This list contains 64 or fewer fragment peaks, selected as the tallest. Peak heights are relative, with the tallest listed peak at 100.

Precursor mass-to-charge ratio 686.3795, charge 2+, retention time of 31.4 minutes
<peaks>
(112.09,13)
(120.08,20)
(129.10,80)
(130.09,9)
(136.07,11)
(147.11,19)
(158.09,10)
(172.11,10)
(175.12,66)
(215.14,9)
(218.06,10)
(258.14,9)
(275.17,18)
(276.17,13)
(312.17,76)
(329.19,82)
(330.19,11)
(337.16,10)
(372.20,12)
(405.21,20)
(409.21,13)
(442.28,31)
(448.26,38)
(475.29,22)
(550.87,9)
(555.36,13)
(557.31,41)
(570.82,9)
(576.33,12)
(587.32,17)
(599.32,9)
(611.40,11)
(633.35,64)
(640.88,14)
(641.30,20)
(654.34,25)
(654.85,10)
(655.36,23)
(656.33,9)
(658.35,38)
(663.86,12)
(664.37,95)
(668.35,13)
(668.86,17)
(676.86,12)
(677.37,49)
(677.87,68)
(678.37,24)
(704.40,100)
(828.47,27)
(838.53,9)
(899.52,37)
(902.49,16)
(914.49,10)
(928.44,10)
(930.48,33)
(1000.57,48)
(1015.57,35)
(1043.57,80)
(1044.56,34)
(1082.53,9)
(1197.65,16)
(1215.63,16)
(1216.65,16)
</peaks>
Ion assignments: 175.12 y1 +R | 329.19 y3 +PG | 442.28 y4 +L | 555.36 y5 +L | 828.47 y7 +C(+57.02)L | 899.52 y8 +A | 1000.57 y9 +T | 372.20 b4 | 409.21 b8²⁺ | 930.48 b9 +L | 1043.57 b10 +L | 570.82 b11²⁺ +P | 1197.65 b12 +G | 599.32 b12²⁺ | 158.09 y1-NH3 | 312.17 y3-NH3 | 902.49 a9 | 1015.57 a10 | 677.37 prec-H2O²⁺ | 677.87 prec-NH3²⁺ | 112.09 imm. R-NH3
Match: GGTRTAC(+57.02)LLLPGR
Probability: 0.99
Modified residues: carbamidomethylation on C7
Monoisotopic mass: 1370.7453 Da
Bond coverage: 8 of 12
Measured neutral mass: 1370.744 Da
Residues whose order the peaks leave open: G1-R4, C7-L8

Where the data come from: The sample: run type: standard. Fragmentation mode: HCD. Material: synthetic peptides.